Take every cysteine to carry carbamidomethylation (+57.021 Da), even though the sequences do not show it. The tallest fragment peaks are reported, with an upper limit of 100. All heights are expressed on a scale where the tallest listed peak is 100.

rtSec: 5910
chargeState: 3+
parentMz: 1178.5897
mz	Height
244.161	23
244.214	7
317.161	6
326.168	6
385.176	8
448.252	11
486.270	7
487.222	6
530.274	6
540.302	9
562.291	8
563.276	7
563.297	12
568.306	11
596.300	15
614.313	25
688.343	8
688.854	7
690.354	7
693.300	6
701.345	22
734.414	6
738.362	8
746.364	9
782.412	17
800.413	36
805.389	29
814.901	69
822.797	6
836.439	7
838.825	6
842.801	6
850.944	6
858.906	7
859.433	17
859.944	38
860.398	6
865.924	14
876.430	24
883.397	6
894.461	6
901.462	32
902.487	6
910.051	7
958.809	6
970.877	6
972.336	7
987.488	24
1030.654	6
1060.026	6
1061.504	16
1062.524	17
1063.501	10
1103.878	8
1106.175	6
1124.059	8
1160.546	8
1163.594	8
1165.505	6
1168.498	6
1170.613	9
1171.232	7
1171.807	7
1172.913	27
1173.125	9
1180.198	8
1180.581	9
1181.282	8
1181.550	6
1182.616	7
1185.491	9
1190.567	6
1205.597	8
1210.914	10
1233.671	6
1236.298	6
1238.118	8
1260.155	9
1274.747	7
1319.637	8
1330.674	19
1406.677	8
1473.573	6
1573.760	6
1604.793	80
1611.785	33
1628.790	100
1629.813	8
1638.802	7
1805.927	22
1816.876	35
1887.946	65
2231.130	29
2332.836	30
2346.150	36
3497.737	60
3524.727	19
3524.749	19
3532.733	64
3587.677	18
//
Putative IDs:
- TQSPSLSVTSTVTSDLLSTPDLLEWANQNGFPK (probable)
PTMs: none; Calculated mass: 3532.7573 Da; Precursor error: -2.8 ppm; Bonds covered: 15 of 32; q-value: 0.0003; Observed mass: 3532.747 Da; Order not fixed by the main ion series: T1-L6, S10-V12, T13-L16, S18-T19, P20-L22, W25-N27, G30-F31, P32-K33
Assigned peaks: y2 (244.161), int(PDL) (326.168), y4 (448.252), y5 (562.291), b6-H2O (596.300), b6 (614.313), y6 (690.354), b7 (701.345), b8-H2O (782.412), b8 (800.413), y14²⁺ (814.901), b9 (901.462), y9 (1061.504), b12-H2O (1170.613), p-NH3³⁺ (1172.913), y10 (1190.567), b16 (1604.793), y14-NH3 (1611.785), y14 (1628.790), y16 (1816.876), b19-H2O (1887.946), b22 (2231.130), y21 (2346.150)

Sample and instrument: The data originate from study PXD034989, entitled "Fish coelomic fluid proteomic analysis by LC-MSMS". The digesting enzyme was trypsin. Instrument: timsTOF Pro.